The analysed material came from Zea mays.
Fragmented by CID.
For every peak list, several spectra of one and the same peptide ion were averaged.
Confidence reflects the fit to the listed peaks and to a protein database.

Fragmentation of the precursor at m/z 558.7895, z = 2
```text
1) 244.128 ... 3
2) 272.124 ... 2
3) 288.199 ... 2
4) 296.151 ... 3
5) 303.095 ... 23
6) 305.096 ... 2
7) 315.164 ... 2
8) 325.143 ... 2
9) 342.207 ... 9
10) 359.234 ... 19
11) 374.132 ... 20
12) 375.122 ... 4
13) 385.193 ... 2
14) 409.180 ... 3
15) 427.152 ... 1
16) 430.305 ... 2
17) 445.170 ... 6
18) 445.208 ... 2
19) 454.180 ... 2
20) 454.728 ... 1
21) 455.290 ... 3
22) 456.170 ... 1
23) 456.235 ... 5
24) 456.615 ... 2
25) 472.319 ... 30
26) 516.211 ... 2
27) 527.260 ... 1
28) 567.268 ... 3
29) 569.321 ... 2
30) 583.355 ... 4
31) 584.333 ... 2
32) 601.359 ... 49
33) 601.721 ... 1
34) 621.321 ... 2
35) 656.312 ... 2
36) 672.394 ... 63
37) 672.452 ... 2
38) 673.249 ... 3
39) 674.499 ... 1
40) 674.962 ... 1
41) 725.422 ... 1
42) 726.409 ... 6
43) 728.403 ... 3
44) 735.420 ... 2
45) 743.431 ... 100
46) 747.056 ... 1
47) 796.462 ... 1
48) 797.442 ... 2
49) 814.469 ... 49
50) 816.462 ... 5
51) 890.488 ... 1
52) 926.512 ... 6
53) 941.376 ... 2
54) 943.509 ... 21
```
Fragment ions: 288.20 [y2 +LR] | 359.23 [y3 +A] | 472.32 [y4 +L] | 601.36 [y5 +E] | 672.39 [y6 +A] | 743.43 [y7 +A] | 814.47 [y8 +A] | 943.51 [y9 +E] | 303.10 [b2 +[Acetyl]-ME] | 374.13 [b3 +A] | 445.17 [b4 +A] | 516.21 [b5 +A] | 342.21 [y3-NH3] | 455.29 [y4-NH3] | 583.36 [y5-H2O] | 584.33 [y5-NH3] | 725.42 [y7-H2O] | 726.41 [y7-NH3] | 796.46 [y8-H2O] | 797.44 [y8-NH3] | 427.15 [b4-H2O] | 272.12 [internal-EAA]
Best hit: [Acetyl]-MEAAAELALR (0.99)
Modifications: acetylation on the N-terminus; Molecular formula: C47H81N13O16S; Theoretical neutral mass: 1115.5645 Da